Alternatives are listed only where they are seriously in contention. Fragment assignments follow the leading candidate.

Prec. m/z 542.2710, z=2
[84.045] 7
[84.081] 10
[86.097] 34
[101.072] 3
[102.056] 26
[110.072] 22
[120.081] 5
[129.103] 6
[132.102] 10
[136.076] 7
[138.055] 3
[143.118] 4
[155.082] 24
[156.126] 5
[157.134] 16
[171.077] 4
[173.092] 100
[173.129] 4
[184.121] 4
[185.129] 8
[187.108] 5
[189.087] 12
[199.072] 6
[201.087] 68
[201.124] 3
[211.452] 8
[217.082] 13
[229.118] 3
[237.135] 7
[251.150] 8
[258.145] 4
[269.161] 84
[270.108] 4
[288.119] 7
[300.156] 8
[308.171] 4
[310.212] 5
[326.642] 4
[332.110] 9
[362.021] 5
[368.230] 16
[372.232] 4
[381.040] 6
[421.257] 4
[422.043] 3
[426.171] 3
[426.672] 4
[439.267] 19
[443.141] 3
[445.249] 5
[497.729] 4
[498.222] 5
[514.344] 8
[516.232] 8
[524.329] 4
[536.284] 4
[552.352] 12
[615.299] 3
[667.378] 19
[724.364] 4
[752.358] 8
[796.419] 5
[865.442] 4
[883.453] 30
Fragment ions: y1+ +L (132.102); y2+ +H (269.161); y3+ +V (368.230); y4+ +A (439.267); y5+ +L (552.352); y6+ +D (667.378); y7+ +E (796.419); y8+ +S (883.453); b2+ +AE (201.087); b3+ +S (288.119); y2-H2O+ (251.150); y4-H2O+ (421.257); y8-H2O+ (865.442); b3-H2O+ (270.108); a2+ (173.092); int. LA-CO (157.134); int. LA (185.129); int. ES-CO (189.087); int. ES-H2O (199.072); int. DL-CO (201.124); int. ES (217.082); int. DL (229.118); int. VH (237.135); int. DLA (300.156); int. AVH (308.171); int. SED (332.110); immonium E-H2O (84.045); immonium L/I (86.097); immonium E (102.056); immonium H (110.072)
Top candidate: AESEDLAVHL - 99%
Mods: none; Calculated mass: 1082.5244 Da; Error: +2.8 ppm; Explained intensity: 75%; Cleavages seen: 8 of 9; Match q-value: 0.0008; Organism: Homo sapiens; Neutral mass: 1082.527 Da; Residues whose order the peaks leave open: A1-E2

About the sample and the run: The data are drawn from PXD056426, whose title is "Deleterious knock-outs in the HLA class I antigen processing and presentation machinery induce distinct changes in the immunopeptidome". This one is from Homo sapiens. No protease digestion was performed before the peptides were measured. The fragmentation method was HCD, and the measurements were made on Q Exactive HF.